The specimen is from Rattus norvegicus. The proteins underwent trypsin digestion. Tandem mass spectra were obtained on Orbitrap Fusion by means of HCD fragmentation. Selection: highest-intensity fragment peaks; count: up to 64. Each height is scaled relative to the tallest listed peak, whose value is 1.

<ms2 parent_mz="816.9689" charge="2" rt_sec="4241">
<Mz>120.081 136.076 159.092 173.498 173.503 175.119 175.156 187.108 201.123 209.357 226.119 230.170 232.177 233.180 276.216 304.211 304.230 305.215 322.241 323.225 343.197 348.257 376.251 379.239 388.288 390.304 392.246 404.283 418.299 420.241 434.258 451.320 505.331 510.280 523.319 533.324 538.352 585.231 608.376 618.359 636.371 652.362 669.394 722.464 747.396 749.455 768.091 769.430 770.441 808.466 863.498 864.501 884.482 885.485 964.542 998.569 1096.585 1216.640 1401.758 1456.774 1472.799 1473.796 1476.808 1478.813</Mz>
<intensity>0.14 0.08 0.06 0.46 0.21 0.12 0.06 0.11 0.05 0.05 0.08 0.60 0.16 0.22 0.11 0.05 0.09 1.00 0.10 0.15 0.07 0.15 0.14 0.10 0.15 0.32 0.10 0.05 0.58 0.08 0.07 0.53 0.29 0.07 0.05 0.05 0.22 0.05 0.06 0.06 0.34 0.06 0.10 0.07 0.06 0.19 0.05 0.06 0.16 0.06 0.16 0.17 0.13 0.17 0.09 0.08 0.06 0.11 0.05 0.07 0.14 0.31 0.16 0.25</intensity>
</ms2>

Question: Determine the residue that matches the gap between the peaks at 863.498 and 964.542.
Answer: The gap comes to 101.044. The residue that fits is threonine (T), residue mass 101.048.

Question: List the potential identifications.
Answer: (tmtpro)-LSMINTMSK(tmtpro)
ID confidence: secure

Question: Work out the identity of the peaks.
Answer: whole tag = 305.215, a1 = 390.304, b1 = 418.299, y1 = 451.320, b2 = 505.331, y2 = 538.352, a3 = 608.376, b3-H2O = 618.359, b3 = 636.371, y3-NH3 = 652.362, y3 = 669.394, b4 = 749.455, y4 = 770.441, b5 = 863.498, b5 13C = 864.501, y5 = 884.482, b6 = 964.542

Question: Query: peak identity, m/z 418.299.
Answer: The annotation at m/z 418.299 is b1, which stands for the first residue (L), charge 1+.

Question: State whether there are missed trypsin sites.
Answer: Count: 0.